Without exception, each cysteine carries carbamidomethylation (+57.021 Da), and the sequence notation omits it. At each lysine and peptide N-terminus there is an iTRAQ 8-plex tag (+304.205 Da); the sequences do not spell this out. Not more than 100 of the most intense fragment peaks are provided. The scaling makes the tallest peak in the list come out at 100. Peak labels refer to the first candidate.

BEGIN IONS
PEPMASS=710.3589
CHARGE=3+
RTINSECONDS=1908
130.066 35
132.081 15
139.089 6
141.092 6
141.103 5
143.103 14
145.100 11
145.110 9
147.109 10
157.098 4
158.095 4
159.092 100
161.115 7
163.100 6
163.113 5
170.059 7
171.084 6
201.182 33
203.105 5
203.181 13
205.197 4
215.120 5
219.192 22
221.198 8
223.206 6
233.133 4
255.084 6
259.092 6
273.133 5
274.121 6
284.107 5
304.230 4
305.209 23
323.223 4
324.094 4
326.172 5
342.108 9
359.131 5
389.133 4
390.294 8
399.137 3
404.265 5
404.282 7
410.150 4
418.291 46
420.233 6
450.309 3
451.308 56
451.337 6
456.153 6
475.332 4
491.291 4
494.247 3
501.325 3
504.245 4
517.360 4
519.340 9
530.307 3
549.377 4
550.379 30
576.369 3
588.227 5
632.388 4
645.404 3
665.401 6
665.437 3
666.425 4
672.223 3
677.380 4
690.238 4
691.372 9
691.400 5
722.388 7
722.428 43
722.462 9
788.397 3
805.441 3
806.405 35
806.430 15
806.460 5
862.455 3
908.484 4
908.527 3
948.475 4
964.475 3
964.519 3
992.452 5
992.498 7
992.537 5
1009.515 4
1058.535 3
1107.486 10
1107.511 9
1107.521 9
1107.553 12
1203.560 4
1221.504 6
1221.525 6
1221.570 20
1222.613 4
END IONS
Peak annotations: y2+ +VK (550.379), y3+ +D (665.401), y4+ +G (722.428), y5+ +W (908.527), b1+ +I (418.291), b2+ +T (519.340), b3+ +G (576.369), b4+ +D (691.400), b5+ +D (806.430), b6+ +W (992.498), b7+ +D (1107.521), b8+ +N (1221.570), b2-H2O+ (501.325), b5-H2O+ (788.397), b8-H2O+ (1203.560), a1+ (390.294), internal WGD (359.131), immonium W (159.092)
Putative peptide: ITGDDWDNWGDVK - secure
Mods: only the fixed ones
Monoisotopic mass: 2128.0687 Da
Matched intensity: 33%
Cleavages seen: 11 of 12
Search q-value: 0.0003
Taxon: Arachis hypogaea
Precursor neutral mass: 2128.055 Da

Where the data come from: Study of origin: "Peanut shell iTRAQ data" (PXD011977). The sample originates from Arachis hypogaea. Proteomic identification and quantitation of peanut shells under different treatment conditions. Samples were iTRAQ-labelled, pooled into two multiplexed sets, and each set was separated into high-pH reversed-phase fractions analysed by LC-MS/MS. Recorded for this sample: run type: fraction series; material: shell; extract: high-pH reversed-phase peptide fraction; itraq channels: mixed treatment conditions. Proteins were cut into peptides with trypsin. These spectra were measured on TripleTOF 5600.